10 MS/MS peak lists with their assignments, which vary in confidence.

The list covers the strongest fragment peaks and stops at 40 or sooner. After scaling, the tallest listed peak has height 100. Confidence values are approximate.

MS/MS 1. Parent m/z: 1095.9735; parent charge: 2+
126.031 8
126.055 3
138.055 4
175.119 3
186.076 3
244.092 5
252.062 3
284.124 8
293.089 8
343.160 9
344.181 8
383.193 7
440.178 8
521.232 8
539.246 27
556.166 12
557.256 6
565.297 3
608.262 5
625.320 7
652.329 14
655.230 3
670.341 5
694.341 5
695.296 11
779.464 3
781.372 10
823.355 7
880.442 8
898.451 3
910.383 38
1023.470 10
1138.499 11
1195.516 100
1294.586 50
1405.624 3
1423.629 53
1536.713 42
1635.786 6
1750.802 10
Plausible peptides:
1. S(+79.97)SSVDVLEVGDISQSSSGSDR, probability 55%
2. SSS(+79.97)VDVLEVGDISQSSSGSDR, probability 25%
3. SS(+79.97)SVDVLEVGDISQSSSGSDR, probability 15%
Interpreted peaks under the best match:
175.119 y1
244.092 b3-H3PO4
343.160 b4-H3PO4
521.232 y5
556.166 b5
557.256 b6-H3PO4
608.262 y6
655.230 b6
670.341 b7-H3PO4
695.296 y7
823.355 y8
898.451 b9-H3PO4
910.383 y9
1023.470 y10
1138.499 y11
1195.516 y12
1294.586 y13
1405.624 y14-H2O
1423.629 y14
1536.713 y15
1635.786 y16
1750.802 y17

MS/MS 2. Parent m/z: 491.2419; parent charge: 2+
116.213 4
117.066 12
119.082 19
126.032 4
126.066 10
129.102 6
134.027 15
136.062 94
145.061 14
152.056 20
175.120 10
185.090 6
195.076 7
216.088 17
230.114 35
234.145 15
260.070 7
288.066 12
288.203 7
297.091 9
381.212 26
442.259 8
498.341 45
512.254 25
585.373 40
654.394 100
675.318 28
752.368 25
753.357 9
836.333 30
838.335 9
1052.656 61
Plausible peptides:
1. TQS(+79.97)SPLLR, probability 95%
Molecular formula: C38H69N12O16P | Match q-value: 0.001
Interpreted peaks:
175.120 y1
230.114 b2
288.203 y2
442.259 p-H3PO4++
498.341 y4
585.373 y5
654.394 y6-H3PO4
752.368 y6

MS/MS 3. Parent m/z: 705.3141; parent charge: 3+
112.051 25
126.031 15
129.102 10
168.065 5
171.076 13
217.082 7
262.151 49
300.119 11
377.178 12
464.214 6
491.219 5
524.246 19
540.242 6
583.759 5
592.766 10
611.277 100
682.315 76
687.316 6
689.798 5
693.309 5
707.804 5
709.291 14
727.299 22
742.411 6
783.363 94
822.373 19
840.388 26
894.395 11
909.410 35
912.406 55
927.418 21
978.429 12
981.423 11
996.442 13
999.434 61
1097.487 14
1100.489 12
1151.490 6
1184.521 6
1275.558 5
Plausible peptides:
1. KGS(+79.97)ISSSISSTSETASFDSR, probability 45%
2. KGSIS(+79.97)SSISSTSETASFDSR, probability 45%
3. KGSISS(+79.97)SISSTSETASFDSR, probability 10%
Interpreted peaks under the best match:
217.082 int SE
262.151 y2
377.178 y3
464.214 b9++
491.219 y9-H2O++
524.246 y4
592.766 b12-H2O++
611.277 y5
682.315 y6
707.804 b14-H2O++
709.291 b7-H2O
727.299 b7
742.411 b8-H3PO4
783.363 y7
822.373 b8-H2O
840.388 b8
894.395 y8-H2O
909.410 b9-H2O
912.406 y8
927.418 b9
981.423 y9-H2O
996.442 b10-H2O
999.434 y9
1097.487 b11-H2O
1100.489 y10
1184.521 b12-H2O

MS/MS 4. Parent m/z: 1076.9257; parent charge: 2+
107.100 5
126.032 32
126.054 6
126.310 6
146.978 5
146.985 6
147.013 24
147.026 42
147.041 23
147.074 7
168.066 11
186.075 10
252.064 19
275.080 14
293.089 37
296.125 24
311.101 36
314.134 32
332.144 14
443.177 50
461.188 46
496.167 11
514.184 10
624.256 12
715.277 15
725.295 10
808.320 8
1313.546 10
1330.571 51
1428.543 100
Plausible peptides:
1. (+42.01)-STTEYTPLNDTDDENTS(+79.97)K, probability 30%
2. (+42.01)-STTEYTPLNDT(+79.97)DDENTSK, probability 15%
3. (+42.01)-STTEYTPLNDTDDENT(+79.97)SK, probability 10%
Interpreted peaks under the best match:
314.134 b3-H2O
332.144 b3
443.177 b4-H2O
461.188 b4
624.256 b5
725.295 b6
1330.571 y12-H3PO4
1428.543 y12

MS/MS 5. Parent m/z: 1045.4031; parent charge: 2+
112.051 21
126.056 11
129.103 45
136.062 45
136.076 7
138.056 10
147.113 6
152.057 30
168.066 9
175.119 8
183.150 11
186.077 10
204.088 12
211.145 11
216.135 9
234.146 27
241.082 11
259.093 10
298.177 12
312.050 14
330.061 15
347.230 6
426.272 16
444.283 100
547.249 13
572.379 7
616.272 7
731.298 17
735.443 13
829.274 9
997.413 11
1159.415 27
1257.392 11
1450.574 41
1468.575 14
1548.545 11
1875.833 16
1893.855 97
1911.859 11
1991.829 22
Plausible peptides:
1. STSRDS(+79.97)DS(+79.97)EDDYKPLSK, probability 95%
Molecular formula: C78H126N22O41P2 | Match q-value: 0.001
Interpreted peaks:
129.103 y1-H2O
136.076 immonium Y
147.113 y1
216.135 y2-H2O
234.146 y2
298.177 int PLS
347.230 y3
426.272 y4-H2O
444.283 y4
547.249 b5
572.379 y5
616.272 b6-H3PO4
731.298 b7-H3PO4
735.443 y6
829.274 b7
1257.392 b11-H3PO4
1548.545 b13-H3PO4

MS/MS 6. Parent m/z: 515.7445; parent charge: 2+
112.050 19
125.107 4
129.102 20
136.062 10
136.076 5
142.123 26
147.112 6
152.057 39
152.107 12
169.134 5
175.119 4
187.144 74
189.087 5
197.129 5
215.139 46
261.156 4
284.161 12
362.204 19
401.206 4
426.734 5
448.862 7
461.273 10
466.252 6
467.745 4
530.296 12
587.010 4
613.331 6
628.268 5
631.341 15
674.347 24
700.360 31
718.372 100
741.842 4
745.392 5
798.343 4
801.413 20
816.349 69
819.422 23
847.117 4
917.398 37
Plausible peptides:
1. LTSTS(+79.97)VTNK, probability 99%
Molecular formula: C39H72N11O19P | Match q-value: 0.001
Interpreted peaks:
129.102 y1-H2O
147.112 y1
187.144 a2
189.087 int TS
197.129 b2-H2O
215.139 b2
261.156 y2
284.161 b3-H2O
362.204 y3
461.273 y4
530.296 y5-H3PO4
628.268 y5
631.341 y6-H3PO4
718.372 y7-H3PO4
798.343 y7-H2O
816.349 y7
819.422 y8-H3PO4
917.398 y8

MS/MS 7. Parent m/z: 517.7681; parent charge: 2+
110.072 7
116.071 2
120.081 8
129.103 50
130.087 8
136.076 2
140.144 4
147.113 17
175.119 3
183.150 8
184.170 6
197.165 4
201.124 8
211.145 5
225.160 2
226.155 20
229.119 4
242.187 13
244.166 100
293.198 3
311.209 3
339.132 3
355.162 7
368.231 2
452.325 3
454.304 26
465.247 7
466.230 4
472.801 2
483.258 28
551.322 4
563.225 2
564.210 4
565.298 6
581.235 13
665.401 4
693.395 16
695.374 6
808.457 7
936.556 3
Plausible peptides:
1. KLS(+79.97)GDPLPK, probability 99%
Molecular formula: C43H76N11O16P | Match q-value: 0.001
Interpreted peaks:
129.103 y1-H2O
130.087 y1-NH3
147.113 y1
183.150 int PL-CO
211.145 int PL
225.160 b2-NH3
226.155 y2-H2O
242.187 b2
244.166 y2
311.209 b3-H3PO4
368.231 b4-H3PO4
454.304 y4
483.258 b5-H3PO4
551.322 y5-H2O
563.225 b5-H2O
564.210 b5-NH3
581.235 b5
693.395 b7-H3PO4
695.374 y7-H3PO4
808.457 y8-H3PO4

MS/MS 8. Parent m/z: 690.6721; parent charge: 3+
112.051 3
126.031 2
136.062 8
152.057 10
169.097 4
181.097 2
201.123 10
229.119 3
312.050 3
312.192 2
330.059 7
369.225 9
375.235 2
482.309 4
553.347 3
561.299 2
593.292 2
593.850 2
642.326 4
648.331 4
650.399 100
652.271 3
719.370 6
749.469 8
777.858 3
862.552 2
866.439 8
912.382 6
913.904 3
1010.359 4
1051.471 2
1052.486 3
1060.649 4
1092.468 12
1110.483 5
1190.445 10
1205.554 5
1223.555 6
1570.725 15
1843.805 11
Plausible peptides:
1. NSSTS(+79.97)THSQPTIVPALPPR, probability 20%
2. NSS(+79.97)TSTHSQPTIVPALPPR, probability 20%
3. NS(+79.97)STSTHSQPTIVPALPPR, probability 15%
4. NSSTSTHS(+79.97)QPTIVPALPPR, probability 15%
Interpreted peaks under the best match:
169.097 int PA
312.192 int PTI
369.225 y3
375.235 y7++
482.309 y4
553.347 y5
650.399 y6
652.271 b12-H2O++
749.469 y7
862.552 y8
912.382 b9-H3PO4
1010.359 b9
1060.649 y10
1110.483 b11-H3PO4
1190.445 b11-H2O
1223.555 b12-H3PO4

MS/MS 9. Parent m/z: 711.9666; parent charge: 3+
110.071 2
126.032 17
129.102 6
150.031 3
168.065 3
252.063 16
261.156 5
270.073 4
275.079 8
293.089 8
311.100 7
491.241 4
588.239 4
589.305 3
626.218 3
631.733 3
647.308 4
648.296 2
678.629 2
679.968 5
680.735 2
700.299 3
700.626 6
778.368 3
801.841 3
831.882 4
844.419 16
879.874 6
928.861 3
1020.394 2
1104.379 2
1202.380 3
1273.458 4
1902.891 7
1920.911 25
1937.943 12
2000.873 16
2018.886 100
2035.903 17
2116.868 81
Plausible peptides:
1. QHGSGRS(+79.97)S(+79.97)PVHPVSGQDNK, probability 40%
2. QHGS(+79.97)GRSS(+79.97)PVHPVSGQDNK, probability 35%
3. QHGS(+79.97)GRS(+79.97)SPVHPVSGQDNK, probability 10%
Interpreted peaks under the best match:
110.071 immonium H
129.102 y1-H2O
261.156 y2
491.241 y9++
589.305 y11++
648.296 y6
844.419 y8
879.874 b16++
928.861 b17-NH3++
1273.458 b11-NH3

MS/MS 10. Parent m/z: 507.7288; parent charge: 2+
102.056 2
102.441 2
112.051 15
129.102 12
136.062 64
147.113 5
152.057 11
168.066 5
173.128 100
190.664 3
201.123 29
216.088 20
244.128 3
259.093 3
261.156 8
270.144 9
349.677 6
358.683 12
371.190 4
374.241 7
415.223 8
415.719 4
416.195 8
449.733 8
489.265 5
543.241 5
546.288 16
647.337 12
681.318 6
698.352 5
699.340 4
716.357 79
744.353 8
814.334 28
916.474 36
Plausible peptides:
1. SLS(+79.97)TGDLNK, probability 99%
Molecular formula: C38H68N11O19P | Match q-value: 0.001
Interpreted peaks:
129.102 y1-H2O
147.113 y1
173.128 a2
201.123 b2
244.128 y2-NH3
261.156 y2
270.144 b3-H3PO4
358.683 y7-H3PO4++
371.190 b4-H3PO4
374.241 y3
415.223 y8-H3PO4++
489.265 y4
543.241 b6-H3PO4
546.288 y5
647.337 y6
716.357 y7-H3PO4
814.334 y7

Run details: Species sampled: Exaiptasia diaphana. The peptides come from proteins digested with trypsin. Charge deconvolution was applied to those fragments whose charge was readable.